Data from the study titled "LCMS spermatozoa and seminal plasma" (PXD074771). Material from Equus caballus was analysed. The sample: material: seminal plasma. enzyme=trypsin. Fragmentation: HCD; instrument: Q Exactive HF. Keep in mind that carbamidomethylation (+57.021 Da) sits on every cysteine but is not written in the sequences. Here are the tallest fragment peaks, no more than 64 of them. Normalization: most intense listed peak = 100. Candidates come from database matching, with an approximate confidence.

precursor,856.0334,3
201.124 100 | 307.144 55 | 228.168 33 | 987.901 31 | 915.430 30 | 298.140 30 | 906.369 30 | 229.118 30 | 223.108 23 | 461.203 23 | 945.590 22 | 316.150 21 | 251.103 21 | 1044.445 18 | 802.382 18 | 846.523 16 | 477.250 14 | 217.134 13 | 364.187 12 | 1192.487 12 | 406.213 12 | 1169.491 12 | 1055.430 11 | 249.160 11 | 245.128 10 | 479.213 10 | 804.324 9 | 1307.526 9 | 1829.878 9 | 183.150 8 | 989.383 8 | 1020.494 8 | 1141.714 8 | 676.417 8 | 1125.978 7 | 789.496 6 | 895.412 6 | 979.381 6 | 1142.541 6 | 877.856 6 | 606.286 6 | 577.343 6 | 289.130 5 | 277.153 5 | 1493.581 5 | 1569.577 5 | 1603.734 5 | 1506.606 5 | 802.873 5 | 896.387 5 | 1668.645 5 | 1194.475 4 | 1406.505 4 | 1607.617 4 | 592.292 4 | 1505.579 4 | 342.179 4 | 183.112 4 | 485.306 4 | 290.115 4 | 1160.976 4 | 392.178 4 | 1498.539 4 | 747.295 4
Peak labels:
y2+ +CK 307.144
y3+ +V 406.213
y4+ +A 477.250
y5+ +E 606.286
y8+ +GTM 895.412
y9+ +C 1055.430
y10+ +H 1192.487
y11+ +D 1307.526
y12+ +W 1493.581
y12++ 747.295
y13+ +N 1607.617
y13++ 804.324
y14++ +F 877.856
y15++ +G 906.369
y16++ +Y 987.901
y17++ +L 1044.445
y18++ +Y 1125.978
y19++ +S 1169.491
b2+ +DI 229.118
b3+ +S 316.150
b4+ +Y 479.213
b5+ +L 592.292
y2-NH3+ 290.115
y16-NH3++ 979.381
y19-NH3++ 1160.976
b3-H2O+ 298.140
b4-H2O+ 461.203
a2+ 201.124
int SY-CO 223.108
int YL-CO 249.160
int SY 251.103
int YL 277.153
int ISY 364.187
Suggested sequence: DISYLYGFNWDHCGTMEAVCK
Match confidence: 0.99
Chemical formula: C113H160N28O35S3
Mass error: +0.8 ppm
Explained intensity: 67%
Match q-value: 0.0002
Protein: Folate receptor alpha (FOLR3, A0A9L0SJ49)
Position in protein: 93-113
Precursor neutral mass: 2565.078 Da